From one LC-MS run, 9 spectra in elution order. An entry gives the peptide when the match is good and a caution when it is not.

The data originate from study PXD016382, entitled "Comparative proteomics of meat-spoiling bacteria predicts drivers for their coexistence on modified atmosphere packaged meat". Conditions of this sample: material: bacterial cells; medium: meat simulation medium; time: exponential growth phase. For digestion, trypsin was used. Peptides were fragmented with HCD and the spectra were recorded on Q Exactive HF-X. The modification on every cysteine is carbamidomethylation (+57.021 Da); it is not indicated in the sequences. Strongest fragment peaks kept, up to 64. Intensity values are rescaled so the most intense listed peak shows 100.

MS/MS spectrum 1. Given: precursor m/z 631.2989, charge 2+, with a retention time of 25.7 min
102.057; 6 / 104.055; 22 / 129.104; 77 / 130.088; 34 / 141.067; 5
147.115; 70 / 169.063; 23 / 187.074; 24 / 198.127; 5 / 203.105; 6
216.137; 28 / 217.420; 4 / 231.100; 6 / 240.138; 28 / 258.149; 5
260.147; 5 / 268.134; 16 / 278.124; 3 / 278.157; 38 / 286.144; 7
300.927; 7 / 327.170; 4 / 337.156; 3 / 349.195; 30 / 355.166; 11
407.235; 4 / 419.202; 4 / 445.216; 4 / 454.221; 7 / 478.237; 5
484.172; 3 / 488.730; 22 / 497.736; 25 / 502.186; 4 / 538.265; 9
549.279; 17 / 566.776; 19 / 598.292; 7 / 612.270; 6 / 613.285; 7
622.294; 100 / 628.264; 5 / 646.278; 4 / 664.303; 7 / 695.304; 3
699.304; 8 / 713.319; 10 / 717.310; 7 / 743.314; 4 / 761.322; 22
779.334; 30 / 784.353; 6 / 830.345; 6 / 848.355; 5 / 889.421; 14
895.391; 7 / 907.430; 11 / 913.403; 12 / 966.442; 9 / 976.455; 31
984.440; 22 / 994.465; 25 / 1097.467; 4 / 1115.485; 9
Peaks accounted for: y1 +K at 147.12 | y2 +M at 278.16 | y3 +A at 349.20 | y4 +E at 478.24 | y5 +A at 549.28 | y6 +D at 664.30 | y7 +D at 779.33 | y8 +K at 907.43 | y8++ at 454.22 | y9 +S[Dehydrated] at 976.46 | y9++ at 488.73 | y10++ +V at 538.27 | y11++ +G at 566.78 | b2 +EG at 187.07 | b3 +V at 286.14 | b4 +S[Dehydrated] at 355.17 | b6 +KD at 598.29 | b7 +D at 713.32 | b8 +A at 784.35 | b9 +E at 913.40 | b10 +A at 984.44 | b11 +M at 1115.49 | y1-H2O at 129.10 | y1-NH3 at 130.09 | y2-H2O at 260.15 | y7-H2O at 761.32 | y8-H2O at 889.42 | y8-H2O++ at 445.22 | b2-H2O at 169.06 | b3-H2O at 268.13 | b4-H2O at 337.16 | b7-H2O at 695.30 | b9-H2O at 895.39 | b11-H2O at 1097.47 | a1 at 102.06 | a3 at 258.15 | a4 at 327.17 | parent-H2O++ at 622.29 | internal-S[Dehydrated]K at 198.13 | immonium M at 104.06
Suggested sequence: EGVS[Dehydrated]KDDAEAMK, probability 75%; EGVSKD[Dehydrated]DAEAMK, probability 15%
These differ only in where the modification sits.

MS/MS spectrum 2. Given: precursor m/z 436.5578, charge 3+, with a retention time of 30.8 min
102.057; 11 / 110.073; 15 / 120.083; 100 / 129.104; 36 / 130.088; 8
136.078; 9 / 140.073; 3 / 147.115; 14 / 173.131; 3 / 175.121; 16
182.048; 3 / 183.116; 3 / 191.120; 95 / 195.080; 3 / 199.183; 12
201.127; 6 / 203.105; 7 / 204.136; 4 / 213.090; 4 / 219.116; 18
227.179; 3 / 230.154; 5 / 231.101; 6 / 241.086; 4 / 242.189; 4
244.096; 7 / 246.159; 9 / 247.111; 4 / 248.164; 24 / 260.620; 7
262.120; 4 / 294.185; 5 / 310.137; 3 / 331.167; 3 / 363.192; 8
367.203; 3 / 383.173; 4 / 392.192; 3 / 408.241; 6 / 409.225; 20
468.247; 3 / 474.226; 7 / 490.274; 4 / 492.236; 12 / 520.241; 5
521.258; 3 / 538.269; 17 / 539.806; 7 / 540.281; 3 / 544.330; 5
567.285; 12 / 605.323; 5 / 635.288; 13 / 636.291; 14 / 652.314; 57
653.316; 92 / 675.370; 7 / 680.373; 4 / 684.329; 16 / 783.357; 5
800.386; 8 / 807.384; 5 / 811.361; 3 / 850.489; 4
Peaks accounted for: y1 +K at 147.12 | y2 +T at 248.16 | y3 +D at 363.19 | y4 +E at 492.24 | y5 +L at 605.32 | y7 +SD at 807.38 | y8++ +K at 468.25 | y1-H2O at 129.10 | y1-NH3 at 130.09 | y2-H2O at 230.15 | y4-H2O at 474.23 | b2-H2O at 241.09 | b6-H2O at 684.33 | a1 at 102.06 | a2 at 231.10
Suggested sequence: EELKSDLEDTK at M+1, probability 99%
Elemental formula: C54H91N13O24
Bond coverage: 7 of 10
Residues the ladder does not order: E1-L3, S5-D6

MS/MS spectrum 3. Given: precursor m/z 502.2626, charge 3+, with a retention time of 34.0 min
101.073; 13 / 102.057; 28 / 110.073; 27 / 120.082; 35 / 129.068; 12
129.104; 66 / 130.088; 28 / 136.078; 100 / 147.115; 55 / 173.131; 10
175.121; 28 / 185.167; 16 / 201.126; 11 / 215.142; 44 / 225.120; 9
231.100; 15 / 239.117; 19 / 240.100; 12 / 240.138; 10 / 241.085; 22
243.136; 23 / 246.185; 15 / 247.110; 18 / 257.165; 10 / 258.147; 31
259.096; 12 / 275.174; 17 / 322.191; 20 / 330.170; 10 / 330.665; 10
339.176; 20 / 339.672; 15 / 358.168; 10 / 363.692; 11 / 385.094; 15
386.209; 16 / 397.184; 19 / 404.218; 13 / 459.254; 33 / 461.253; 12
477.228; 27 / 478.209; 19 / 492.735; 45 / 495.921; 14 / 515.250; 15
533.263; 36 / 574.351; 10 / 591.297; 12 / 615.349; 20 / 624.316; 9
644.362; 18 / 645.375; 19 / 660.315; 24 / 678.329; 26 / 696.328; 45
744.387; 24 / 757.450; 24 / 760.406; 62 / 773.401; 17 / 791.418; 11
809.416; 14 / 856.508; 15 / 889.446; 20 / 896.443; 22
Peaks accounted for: y1 +K at 147.12 | y2 +Q at 275.17 | y3 +E at 404.22 | y4 +E at 533.26 | y5 +Y at 696.33 | y6 +L at 809.42 | y7 +S at 896.44 | y10++ +THL at 624.32 | y1-H2O at 129.10 | y1-NH3 at 130.09 | y2-H2O at 257.17 | y2-NH3 at 258.15 | y3-H2O at 386.21 | y4-H2O at 515.25 | b2-H2O at 239.12 | b2-NH3 at 240.10 | b4-H2O at 477.23 | b4-NH3 at 478.21 | b5-NH3 at 591.30 | b6-NH3 at 678.33 | b6-H2O++ at 339.18 | b6-NH3++ at 339.67 | b7-NH3 at 791.42 | a1 at 101.07 | parent-H2O+++ at 495.92 | internal-LS-CO at 173.13 | internal-LS at 201.13 | internal-EE-CO at 231.10 | internal-EE-H2O at 241.09 | internal-EE at 259.10 | immonium E at 102.06 | immonium H at 110.07 | immonium Y at 136.08
Suggested sequence: QQTHLSLYEEQK at M+1, probability 99%
Elemental formula: C65H102N18O23
Bond coverage: 8 of 11
Residues the ladder does not order: T3-L5

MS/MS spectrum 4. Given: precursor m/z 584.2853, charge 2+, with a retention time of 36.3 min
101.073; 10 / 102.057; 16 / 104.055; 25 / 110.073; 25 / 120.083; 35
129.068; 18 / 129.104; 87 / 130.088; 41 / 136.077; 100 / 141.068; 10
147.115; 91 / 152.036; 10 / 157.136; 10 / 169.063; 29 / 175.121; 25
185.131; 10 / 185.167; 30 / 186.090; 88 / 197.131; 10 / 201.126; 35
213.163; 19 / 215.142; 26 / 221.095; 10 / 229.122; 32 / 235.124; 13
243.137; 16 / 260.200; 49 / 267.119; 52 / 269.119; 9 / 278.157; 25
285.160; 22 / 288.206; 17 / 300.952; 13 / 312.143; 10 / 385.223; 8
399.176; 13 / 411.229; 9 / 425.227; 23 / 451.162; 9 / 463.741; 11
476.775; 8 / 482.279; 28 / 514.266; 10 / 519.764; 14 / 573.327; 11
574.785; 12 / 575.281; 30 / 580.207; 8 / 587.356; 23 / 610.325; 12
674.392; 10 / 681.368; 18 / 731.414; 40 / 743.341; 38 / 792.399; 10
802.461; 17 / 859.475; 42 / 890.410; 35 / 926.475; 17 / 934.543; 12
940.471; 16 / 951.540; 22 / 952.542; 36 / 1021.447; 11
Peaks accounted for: y1 +K at 147.12 | y2 +M at 278.16 | y3 +F at 425.23 | y8++ at 519.76 | b2 +EL at 243.14 | b4 +RD at 514.27 | b6 +NN[Deamidated] at 743.34 | b7 +F at 890.41 | b8 +M at 1021.45 | y1-H2O at 129.10 | y1-NH3 at 130.09 | a1 at 102.06 | a2 at 215.14 | parent-H2O++ at 575.28 | internal-LRD at 385.22 | immonium M at 104.06 | immonium F at 120.08
Suggested sequence: ELRDNN[Deamidated]FMK, probability 80%; ELRDN[Deamidated]NFMK, probability 15%
These differ only in where the modification sits.

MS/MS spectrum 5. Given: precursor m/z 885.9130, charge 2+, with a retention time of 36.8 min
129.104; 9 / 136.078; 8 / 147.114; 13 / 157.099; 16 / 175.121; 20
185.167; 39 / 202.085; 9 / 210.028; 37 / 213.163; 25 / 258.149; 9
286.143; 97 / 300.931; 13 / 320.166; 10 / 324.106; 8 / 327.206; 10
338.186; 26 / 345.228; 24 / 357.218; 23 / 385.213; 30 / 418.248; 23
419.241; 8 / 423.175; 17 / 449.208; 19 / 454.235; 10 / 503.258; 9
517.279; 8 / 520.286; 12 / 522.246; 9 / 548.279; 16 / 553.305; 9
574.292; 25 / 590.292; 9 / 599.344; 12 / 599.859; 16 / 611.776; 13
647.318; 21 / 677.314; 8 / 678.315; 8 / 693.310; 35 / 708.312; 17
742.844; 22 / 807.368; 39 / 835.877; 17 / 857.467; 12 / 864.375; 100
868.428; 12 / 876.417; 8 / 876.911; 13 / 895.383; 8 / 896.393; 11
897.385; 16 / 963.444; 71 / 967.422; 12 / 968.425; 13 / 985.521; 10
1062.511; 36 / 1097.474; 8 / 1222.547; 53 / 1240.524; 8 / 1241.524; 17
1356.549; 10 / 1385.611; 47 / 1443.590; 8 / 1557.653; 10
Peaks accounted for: y1 +K at 147.11 | y3 +RD at 418.25 | y5 +GD at 590.29 | y6 +G at 647.32 | y8 +GC at 864.38 | y9 +V at 963.44 | y10 +V at 1062.51 | y11 +C at 1222.55 | y11++ at 611.78 | y12 +Y at 1385.61 | y12++ at 693.31 | y13++ +V at 742.84 | y15++ +GE at 835.88 | b2 +VG at 157.10 | b3 +E at 286.14 | b4 +V at 385.21 | b5 +Y at 548.28 | b6 +C at 708.31 | a2 at 129.10 | a3 at 258.15 | a4 at 357.22 | a5 at 520.29 | internal-YC at 324.11 | internal-VYC at 423.18 | internal-GEVY at 449.21 | internal-VYCV at 522.25 | immonium Y at 136.08
Suggested sequence: VGEVYCVVGCGGDRDK at M+1, probability 99%
Elemental formula: C72H116N22O26S2
Bond coverage: 12 of 15
Residues the ladder does not order: G9-C10, G12-D13, R14-D15

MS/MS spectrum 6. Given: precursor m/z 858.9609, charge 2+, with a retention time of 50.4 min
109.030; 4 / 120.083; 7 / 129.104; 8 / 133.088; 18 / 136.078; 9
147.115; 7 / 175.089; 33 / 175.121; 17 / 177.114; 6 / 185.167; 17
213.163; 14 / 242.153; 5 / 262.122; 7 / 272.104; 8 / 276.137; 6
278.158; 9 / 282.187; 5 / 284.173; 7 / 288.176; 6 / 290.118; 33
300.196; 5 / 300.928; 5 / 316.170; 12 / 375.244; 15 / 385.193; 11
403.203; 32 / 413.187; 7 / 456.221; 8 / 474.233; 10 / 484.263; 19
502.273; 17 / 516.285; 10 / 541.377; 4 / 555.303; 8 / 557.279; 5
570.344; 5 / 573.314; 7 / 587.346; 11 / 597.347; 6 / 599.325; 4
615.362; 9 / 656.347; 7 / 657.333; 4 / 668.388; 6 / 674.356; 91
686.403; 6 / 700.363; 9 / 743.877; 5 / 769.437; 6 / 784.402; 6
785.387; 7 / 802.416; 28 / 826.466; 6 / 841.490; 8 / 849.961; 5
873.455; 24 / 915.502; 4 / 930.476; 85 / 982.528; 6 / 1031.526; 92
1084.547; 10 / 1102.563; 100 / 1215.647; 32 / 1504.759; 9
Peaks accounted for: y1 +R at 175.12 | y3 +TV at 375.24 | y6 +PSD at 674.36 | y7 +Q at 802.42 | y8 +A at 873.46 | y9 +G at 930.48 | y10 +T at 1031.53 | y11 +A at 1102.56 | y12 +L at 1215.65 | y14 +SW[Oxidation] at 1504.76 | b2 +VL at 213.16 | b3 +S at 300.20 | b4 +W[Oxidation] at 502.27 | b5 +L at 615.36 | b6 +A at 686.40 | b9 +TGA at 915.50 | y6-H2O at 656.35 | y6-NH3 at 657.33 | y7-H2O at 784.40 | y7-NH3 at 785.39 | y11-H2O at 1084.55 | y12-H2O++ at 599.33 | y13-H2O++ at 700.36 | y14-H2O++ at 743.88 | b3-H2O at 282.19 | b4-H2O at 484.26 | b5-H2O at 597.35 | b6-H2O at 668.39 | b7-H2O at 769.44 | a2 at 185.17 | parent-H2O++ at 849.96 | internal-SW[Oxidation]-CO at 262.12 | internal-SW[Oxidation]-H2O at 272.10 | internal-W[Oxidation]L-CO at 288.18 | internal-SW[Oxidation] at 290.12 | internal-W[Oxidation]L at 316.17 | internal-LSW[Oxidation]-H2O at 385.19 | internal-LSW[Oxidation] at 403.20 | internal-LSW[Oxidation]L at 516.29
Suggested sequence: VLSW[Oxidation]LATGAQPSDTVR, probability 90%
Elemental formula: C75H121N21O25
Bond coverage: 11 of 15
Residues the ladder does not order: V1-L2, P11-D13, T14-V15

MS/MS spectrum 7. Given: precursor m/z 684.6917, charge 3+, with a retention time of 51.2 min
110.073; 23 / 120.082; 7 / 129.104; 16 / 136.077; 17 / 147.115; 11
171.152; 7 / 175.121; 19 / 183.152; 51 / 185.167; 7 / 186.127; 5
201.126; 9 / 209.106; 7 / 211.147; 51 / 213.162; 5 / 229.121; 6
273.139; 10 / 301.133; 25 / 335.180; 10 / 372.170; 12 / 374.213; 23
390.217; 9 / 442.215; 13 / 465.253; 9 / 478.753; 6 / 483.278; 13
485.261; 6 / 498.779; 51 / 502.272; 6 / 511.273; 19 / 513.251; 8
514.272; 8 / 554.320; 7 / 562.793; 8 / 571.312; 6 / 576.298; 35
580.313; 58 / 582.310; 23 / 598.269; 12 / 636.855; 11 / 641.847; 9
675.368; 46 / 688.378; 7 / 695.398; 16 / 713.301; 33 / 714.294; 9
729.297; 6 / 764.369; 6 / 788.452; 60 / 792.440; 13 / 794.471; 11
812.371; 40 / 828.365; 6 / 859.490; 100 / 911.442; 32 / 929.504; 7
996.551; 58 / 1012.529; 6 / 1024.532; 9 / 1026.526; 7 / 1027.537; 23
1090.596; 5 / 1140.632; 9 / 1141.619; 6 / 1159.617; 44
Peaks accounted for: y1 +R at 175.12 | y4 +EYM at 598.27 | y5 +D at 713.30 | y6 +V at 812.37 | y7 +V at 911.44 | y8 +I at 1024.53 | b2 +GK at 186.13 | b6 at 688.38 | b9++ +PNG at 478.75 | b10 +A at 1027.54 | b10++ at 514.27 | b11 +I at 1140.63 | immonium Y at 136.08
Suggested sequence: GKIEM[Oxidation]LPNGAIVVDEYMR at M+1, probability 99%
Elemental formula: C89H147N23O28S2
Bond coverage: 9 of 17
Residues the ladder does not order: G1-K2, I3-L6, P7-G9, E15-M17

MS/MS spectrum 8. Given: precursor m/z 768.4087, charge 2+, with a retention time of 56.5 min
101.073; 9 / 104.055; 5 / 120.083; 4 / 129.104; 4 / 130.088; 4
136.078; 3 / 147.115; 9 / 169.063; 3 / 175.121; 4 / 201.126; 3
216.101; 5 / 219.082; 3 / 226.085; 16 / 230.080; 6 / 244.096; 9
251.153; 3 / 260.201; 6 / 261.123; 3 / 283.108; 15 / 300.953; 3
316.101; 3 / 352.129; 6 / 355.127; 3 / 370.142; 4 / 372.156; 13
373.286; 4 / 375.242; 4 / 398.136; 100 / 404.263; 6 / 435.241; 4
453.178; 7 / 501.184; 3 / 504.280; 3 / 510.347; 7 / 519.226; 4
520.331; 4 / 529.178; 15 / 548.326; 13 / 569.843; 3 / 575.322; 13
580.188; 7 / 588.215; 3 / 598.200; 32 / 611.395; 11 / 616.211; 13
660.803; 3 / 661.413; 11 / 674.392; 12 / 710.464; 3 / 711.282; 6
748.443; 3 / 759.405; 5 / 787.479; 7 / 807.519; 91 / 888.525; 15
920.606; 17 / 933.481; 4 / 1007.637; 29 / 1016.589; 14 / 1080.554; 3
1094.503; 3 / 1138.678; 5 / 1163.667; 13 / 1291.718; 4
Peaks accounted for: y1 +K at 147.12 | y2 +L at 260.20 | y3 +L at 373.29 | y4 +H at 510.35 | y5 +T at 611.40 | y6 +V at 710.46 | y7 +P at 807.52 | y7++ at 404.26 | y8 +L at 920.61 | y9 +S at 1007.64 | y10 +M at 1138.68 | y10++ at 569.84 | b2 +AN[Ammonia-loss] at 169.06 | b3 +G at 226.09 | b4 +G at 283.11 | b5 +D at 398.14 | b6 +M at 529.18 | b7 +S at 616.21 | y1-H2O at 129.10 | y1-NH3 at 130.09 | b7-H2O at 598.20 | b8-H2O at 711.28 | a5 at 370.14 | a6 at 501.18 | a7 at 588.22 | parent-H2O++ at 759.41 | internal-SL at 201.13 | internal-MS at 219.08 | internal-GGD at 230.08 | internal-HL at 251.15 | internal-PVTH at 435.24 | internal-PVTHL at 548.33 | internal-PVTHLL at 661.41 | immonium M at 104.06
Suggested sequence: AN[Ammonia-loss]GGDMSLPVTHLLK, probability 70%

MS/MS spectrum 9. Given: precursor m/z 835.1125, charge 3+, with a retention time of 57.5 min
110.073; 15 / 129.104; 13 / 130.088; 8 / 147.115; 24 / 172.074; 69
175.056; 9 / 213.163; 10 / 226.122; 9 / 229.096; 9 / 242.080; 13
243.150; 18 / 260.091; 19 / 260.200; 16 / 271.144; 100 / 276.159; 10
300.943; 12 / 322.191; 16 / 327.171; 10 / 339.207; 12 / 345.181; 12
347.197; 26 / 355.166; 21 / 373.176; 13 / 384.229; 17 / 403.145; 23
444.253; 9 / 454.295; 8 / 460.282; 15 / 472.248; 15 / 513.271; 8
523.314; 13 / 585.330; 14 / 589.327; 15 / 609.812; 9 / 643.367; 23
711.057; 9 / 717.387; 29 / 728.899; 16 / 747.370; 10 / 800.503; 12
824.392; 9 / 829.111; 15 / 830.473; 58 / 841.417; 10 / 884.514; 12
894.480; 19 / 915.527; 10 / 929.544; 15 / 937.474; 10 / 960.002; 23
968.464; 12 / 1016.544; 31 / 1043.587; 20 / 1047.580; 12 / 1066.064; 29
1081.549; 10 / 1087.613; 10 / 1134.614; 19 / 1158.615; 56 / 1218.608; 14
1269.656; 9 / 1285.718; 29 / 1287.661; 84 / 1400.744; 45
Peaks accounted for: y1 +K at 147.12 | y2 +L at 260.20 | y7 at 800.50 | y8 +D at 915.53 | y10 +TA at 1087.61 | y12 +PT at 1285.72 | y12++ at 643.37 | y16++ at 894.48 | y17++ +M at 960.00 | y18++ +L at 1016.54 | b3 +N[Deamidated]GS at 260.09 | b4 +I at 373.18 | b5 +V at 472.25 | b6 +L at 585.33 | b9 +MHD at 968.46 | b10 +I at 1081.55 | b11 +H at 1218.61 | b11++ at 609.81 | b18++ at 937.47 | y1-H2O at 129.10 | y1-NH3 at 130.09 | b3-H2O at 242.08 | b4-H2O at 355.17 | a4 at 345.18 | a5 at 444.25 | parent-H2O+++ at 829.11 | immonium H at 110.07
Suggested sequence: N[Deamidated]GSIVLMHDIHPTTADGLEQILK, probability 90%
Elemental formula: C109H179N29O36S
Bond coverage: 14 of 22
Residues the ladder does not order: N1-S3, H8-D9, P12-T13, T14-A15, G17-L18, E19-I21